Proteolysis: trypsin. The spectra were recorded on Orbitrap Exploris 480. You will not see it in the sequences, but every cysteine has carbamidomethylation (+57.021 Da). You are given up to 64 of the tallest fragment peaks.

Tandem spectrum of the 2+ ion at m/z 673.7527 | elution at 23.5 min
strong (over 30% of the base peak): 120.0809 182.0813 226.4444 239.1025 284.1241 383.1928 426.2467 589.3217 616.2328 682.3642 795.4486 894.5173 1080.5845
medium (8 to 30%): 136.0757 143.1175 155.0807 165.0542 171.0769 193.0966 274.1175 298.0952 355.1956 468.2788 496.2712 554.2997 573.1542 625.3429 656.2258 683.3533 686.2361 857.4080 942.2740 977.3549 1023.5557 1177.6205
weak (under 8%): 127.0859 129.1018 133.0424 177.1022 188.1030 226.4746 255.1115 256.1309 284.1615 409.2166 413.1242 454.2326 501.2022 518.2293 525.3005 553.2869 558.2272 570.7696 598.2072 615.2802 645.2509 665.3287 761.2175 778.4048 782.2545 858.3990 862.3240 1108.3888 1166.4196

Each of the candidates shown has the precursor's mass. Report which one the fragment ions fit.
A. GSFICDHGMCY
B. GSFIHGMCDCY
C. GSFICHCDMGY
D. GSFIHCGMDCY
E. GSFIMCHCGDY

Choose C, GSFICHCDMGY. Series b and y, matched ions: 4 for A, 3 for B, 8 for C, 3 for D and 3 for E.

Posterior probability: 99%
Fragment annotation:
182.0813: y1
239.1025: y2
782.2545: y6
942.2740: y7
645.2509: y10^2
862.3240: b7
977.3549: b8
1108.3888: b9
274.1175: b3-H2O
120.0809: imm F
133.0424: imm C(cam)
136.0757: imm Y